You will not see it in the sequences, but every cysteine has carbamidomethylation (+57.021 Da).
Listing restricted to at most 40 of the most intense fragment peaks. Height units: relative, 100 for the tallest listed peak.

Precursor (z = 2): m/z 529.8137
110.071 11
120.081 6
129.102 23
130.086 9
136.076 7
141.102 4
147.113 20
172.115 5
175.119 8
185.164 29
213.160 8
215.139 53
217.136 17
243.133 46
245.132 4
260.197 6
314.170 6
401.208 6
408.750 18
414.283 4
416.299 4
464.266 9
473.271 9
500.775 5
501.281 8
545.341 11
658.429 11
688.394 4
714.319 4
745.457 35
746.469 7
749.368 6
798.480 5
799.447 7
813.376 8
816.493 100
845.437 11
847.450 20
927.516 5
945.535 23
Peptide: LEASIERIK
How sure: 0.99
Also possible: none close
PTMs: none
Error: -0.3 ppm
Share of listed intensity explained: 69%
Neutral mass: 1057.613 Da
Residues the ladder does not order: none
Fragment matches: 129.102 [y1-H2O], 130.086 [y1-NH3], 147.113 [y1], 215.139 [a2], 243.133 [b2], 260.197 [y2], 314.170 [b3], 401.208 [b4], 408.750 [y7++], 416.299 [y3], 464.266 [y8-H2O++], 473.271 [y8++], 545.341 [y4], 658.429 [y5], 745.457 [y6], 798.480 [y7-H2O], 816.493 [y7], 927.516 [y8-H2O], 945.535 [y8]

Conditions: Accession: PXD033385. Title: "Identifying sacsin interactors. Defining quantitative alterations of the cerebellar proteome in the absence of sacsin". The study covers Homo sapiens and Mus musculus. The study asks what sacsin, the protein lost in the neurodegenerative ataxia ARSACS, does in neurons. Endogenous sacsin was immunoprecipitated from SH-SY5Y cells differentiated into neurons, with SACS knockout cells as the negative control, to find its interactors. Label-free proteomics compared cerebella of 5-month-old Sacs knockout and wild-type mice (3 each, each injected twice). Experimental condition: strain: C57BL/6; material: cerebellum; genotype: wild type; extract: whole tissue lysate (8 M urea); method: Orbitrap Exploris 480. Peptides were produced with trypsin as the protease. The technique used to fragment the peptides was HCD.